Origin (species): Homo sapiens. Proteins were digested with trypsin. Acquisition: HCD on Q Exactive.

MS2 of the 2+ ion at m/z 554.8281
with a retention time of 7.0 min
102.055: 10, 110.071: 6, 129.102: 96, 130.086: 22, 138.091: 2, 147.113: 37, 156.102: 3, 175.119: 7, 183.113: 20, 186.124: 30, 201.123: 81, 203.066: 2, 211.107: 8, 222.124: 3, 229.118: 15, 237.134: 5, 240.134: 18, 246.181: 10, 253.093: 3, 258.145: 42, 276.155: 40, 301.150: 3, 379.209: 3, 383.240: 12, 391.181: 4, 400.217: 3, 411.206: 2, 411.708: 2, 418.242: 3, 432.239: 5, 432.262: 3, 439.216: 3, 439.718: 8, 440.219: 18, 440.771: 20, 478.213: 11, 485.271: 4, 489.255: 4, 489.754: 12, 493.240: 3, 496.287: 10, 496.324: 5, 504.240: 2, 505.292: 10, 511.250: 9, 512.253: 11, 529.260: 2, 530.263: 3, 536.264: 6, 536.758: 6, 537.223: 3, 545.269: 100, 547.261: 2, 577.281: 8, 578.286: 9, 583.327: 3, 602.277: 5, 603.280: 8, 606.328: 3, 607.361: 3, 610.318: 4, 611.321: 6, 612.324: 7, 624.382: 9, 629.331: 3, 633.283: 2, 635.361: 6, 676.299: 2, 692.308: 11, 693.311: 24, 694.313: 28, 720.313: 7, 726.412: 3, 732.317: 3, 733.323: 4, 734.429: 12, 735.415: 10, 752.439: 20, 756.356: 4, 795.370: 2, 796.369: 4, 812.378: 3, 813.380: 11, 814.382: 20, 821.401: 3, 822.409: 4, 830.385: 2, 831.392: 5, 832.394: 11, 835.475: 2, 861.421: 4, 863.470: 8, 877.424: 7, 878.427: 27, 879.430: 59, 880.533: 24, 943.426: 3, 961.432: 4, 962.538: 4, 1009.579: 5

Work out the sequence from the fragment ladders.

In neutral form, the 2+ precursor at m/z 554.8281 has a mass of 1107.642 Da.

y ladder, starting at 19.018 for water plus a proton, read from the C-terminus:
y1 147.113: +128.095 = K
y2 246.181: +99.068 = V
y3 383.240: +137.059 = H
y4 496.324: +113.084 = L/I
y5 624.382: +128.058 = Q
y6 752.439: +128.057 = Q
y7 880.533: +128.094 = K
y8 1009.579: +129.046 = E
Interval from the last y ion to the full peptide (MH+): 99.07 = V

The b series goes from the N-terminus, and its starting value is a proton (1.007):
b2 229.118: +228.111 = a mass that would fit D + L/I, or E + V, or M + P
b4 485.271: +256.153 = a mass that would fit K + Q
b6 726.412: +241.141 = a mass that would fit L/I + Q
b7 863.470: +137.058 = H
b8 962.538: +99.068 = V
Remainder from the last b ion to MH+ minus water: 128.10 = K

The assignment is VEKQQIHVK, and calculation gives its mass as 1107.640 Da. The mass differences alone cannot distinguish L from I.

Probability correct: 99%
Fragment matches:
102.055: Imm-E
110.071: Imm-H
129.102: y_1-18
130.086: y_1-17
147.113: y_1
201.123: a_2
211.107: b_2-18
229.118: b_2
246.181: y_2
379.209: internal-QIH
383.240: y_3
432.239: b_7(2+)
432.262: y_7-17(2+)
440.771: y_7(2+)
485.271: b_4
496.287: y_8-18(2+)
496.324: y_4
505.292: y_8(2+)
624.382: y_5
726.412: b_6
735.415: y_6-17
752.439: y_6
835.475: a_7
863.470: b_7
880.533: y_7
962.538: b_8
1009.579: y_8
Likely also present: EVGKDVSDEK, 2+, precursor 553.27. Ions: y_2 276.155, y_3 391.181, y_4 478.213, b_5 529.260, y_5 577.281, y_6 692.308, b_8 830.385, y_8 877.424